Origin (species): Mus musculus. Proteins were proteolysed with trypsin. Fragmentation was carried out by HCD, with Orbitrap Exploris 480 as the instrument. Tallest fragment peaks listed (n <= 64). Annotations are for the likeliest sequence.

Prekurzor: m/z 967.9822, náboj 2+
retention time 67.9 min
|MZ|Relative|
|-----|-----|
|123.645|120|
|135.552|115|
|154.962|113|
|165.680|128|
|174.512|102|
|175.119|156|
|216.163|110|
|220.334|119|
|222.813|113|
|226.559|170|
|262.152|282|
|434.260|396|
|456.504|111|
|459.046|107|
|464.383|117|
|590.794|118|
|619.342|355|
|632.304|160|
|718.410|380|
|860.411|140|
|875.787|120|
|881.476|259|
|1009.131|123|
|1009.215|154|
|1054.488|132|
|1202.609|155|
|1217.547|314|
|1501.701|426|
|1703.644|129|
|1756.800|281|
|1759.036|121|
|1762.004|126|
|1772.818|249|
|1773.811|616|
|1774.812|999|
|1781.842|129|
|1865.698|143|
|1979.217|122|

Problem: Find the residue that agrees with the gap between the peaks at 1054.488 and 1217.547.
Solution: Gap: 163.059 | Match: tyrosine (Y) | Residue mass: 163.063

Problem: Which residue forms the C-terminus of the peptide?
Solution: Arginine, written R.

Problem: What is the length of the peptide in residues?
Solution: Its length is 15 residues.

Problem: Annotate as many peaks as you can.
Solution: 175.119 (y1), 262.152 (y2), 632.304 (y6), 1054.488 (y10), 1217.547 (y11), 1501.701 (y14), 434.260 (b1), 619.342 (b3), 718.410 (b4), 881.476 (b5), 1202.609 (b8)

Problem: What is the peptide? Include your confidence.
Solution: (+304.21)-EANVYYASTPSGESR 0.99

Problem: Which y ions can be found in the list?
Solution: y1, y2, y6, y10, y11 and y14.